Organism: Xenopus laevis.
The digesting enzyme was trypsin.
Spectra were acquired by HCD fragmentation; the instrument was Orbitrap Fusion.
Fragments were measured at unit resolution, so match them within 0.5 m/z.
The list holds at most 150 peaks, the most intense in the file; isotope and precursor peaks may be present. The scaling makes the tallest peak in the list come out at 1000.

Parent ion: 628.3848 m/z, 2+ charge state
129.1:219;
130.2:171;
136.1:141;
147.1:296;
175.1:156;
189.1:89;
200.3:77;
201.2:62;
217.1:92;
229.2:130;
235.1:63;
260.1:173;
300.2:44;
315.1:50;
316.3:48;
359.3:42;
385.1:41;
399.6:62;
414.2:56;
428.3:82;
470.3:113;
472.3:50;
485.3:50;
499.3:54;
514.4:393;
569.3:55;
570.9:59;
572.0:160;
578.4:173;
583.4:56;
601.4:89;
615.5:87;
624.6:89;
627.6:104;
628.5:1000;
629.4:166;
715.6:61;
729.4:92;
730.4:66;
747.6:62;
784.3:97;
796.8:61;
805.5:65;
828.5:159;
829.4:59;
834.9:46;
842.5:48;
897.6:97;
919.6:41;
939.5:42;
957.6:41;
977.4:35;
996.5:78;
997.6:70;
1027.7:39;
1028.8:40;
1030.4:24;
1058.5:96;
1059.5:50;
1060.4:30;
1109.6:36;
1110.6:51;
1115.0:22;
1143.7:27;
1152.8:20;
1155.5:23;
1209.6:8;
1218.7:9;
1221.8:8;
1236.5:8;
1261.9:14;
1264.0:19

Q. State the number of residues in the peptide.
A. 11 residues.

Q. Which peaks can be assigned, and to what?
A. y1-18 129.1 | y1 147.1 | b2 229.2 | y2 260.1 | b3 300.2 | y3 359.3 | b4 428.3 | y4 472.3 | y9(2+) 514.4 | y10(2+) 572.0 | y5-18 583.4 | y5 601.4 | y6 729.4 | b7 784.3 | y7 828.5 | y7+i 829.4 | b8 897.6 | y8-17 939.5 | b9 996.5 | y9 1027.7 | b10 1109.6

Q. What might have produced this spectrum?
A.
* LDAQVKEIVLK [99%]

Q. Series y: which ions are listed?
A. y1, y2, y3, y4, y5, y6, y7, y9 and y10.